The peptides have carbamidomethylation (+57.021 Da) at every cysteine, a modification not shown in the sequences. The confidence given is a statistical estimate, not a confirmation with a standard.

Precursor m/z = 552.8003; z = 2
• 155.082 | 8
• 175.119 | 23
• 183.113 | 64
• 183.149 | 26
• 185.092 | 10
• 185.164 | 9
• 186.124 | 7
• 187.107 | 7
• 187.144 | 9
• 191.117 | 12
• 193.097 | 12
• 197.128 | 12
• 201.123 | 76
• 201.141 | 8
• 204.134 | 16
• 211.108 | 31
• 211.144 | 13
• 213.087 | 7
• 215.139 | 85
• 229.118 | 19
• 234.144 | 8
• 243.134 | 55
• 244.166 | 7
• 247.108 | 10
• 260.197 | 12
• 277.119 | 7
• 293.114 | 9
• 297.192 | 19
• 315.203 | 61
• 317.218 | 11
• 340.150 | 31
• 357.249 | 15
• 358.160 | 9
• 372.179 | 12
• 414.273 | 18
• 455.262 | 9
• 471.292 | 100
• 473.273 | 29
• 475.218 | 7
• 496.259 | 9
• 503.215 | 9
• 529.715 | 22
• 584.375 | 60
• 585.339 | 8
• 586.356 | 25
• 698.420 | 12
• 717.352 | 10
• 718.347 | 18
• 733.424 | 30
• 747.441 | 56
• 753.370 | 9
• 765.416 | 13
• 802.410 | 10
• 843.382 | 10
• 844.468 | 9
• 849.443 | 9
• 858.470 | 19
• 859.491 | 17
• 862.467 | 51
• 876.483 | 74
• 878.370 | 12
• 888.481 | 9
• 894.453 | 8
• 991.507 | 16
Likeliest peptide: EVEYLGGPIK
Probability correct: 99%
Modified residues: none | Formula: C51H81N11O16 | Mass error: -0.2 ppm | Bonds covered: 7 of 9 | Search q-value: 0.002 | Source protein: ATP synthase subunit beta (atpD, O67828)
Marked peaks: a2 at 201.12 | b2-18 at 211.11 | b2 at 229.12 | y2 at 260.20 | b3-18 at 340.15 | y3 at 357.25 | b3 at 358.16 | y4 at 414.27 | y5 at 471.29 | b4-18 at 503.22 | y6 at 584.38 | y7 at 747.44 | y8-18 at 858.47 | y8 at 876.48

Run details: Material from Aquifex aeolicus was analysed. Recorded for this sample: strain: VF5; material: cells; medium: SME mineral medium with thiosulfate under H2/CO2; time: late exponential phase; extract: total protein extract (5% SDS), S-Trap digestion. Protease used: trypsin. The spectra come from Q Exactive, and fragmentation was by HCD.